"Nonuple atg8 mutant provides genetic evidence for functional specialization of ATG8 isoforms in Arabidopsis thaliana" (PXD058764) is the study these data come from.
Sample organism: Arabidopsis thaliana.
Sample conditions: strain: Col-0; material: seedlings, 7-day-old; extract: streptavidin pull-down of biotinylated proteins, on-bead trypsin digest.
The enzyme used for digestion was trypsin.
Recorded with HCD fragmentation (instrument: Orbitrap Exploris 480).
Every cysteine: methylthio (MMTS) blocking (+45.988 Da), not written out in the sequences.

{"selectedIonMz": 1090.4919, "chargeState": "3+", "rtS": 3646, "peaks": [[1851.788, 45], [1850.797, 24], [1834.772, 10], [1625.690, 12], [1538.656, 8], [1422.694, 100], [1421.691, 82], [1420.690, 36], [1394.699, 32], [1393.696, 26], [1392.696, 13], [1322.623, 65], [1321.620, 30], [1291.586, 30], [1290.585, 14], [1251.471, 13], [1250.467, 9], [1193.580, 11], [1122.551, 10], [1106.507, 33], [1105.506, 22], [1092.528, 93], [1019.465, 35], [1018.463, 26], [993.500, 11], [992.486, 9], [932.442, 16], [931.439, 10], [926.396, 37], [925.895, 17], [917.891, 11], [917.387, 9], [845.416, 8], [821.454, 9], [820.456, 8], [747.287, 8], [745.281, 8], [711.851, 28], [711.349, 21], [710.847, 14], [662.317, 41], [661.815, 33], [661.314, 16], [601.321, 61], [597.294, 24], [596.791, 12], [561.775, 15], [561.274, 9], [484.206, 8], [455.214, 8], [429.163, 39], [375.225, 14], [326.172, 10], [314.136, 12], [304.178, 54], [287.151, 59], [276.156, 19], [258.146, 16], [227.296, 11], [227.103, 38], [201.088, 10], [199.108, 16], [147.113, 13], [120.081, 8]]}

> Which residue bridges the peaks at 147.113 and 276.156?
gap=129.043; residue=glutamate (E); residue mass=129.043

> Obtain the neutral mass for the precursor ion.
Taking the proton mass 1.00728 off the m/z and then multiplying by 3 gives 3268.454 Da.

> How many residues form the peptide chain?
It contains 30 residues.

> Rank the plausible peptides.
1) FRPPPPQGDEAEVPESDMGQSSSNEPEVEK (confidence 0.99)

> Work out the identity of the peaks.
120.08 imm(F), 147.11 y1, 258.15 y2-H2O, 276.16 y2, 287.15 b2-NH3, 304.18 b2, 314.14 int. PES, 326.17 int. EVP, 375.23 y3, 429.16 int. PESD, 455.21 int. EVPE, 561.27 b10++, 596.79 b11++, 601.32 y5, 661.31 b12++, 710.85 b13++, 711.35 b13++ iso1, 711.85 b13++ iso2, 820.46 b7, 821.45 b7 iso1, 931.44 y8, 1018.46 y9, 1105.51 y10, 1290.59 y12, 1321.62 b12, 1392.70 a13, 1420.69 b13

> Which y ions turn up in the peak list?
y1, y2, y3, y5, y8, y9, y10 and y12.

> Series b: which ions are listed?
b2, b7, b10, b11, b12 and b13.

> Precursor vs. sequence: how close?
Expected m/z 1090.4895; deviation +2.2 ppm.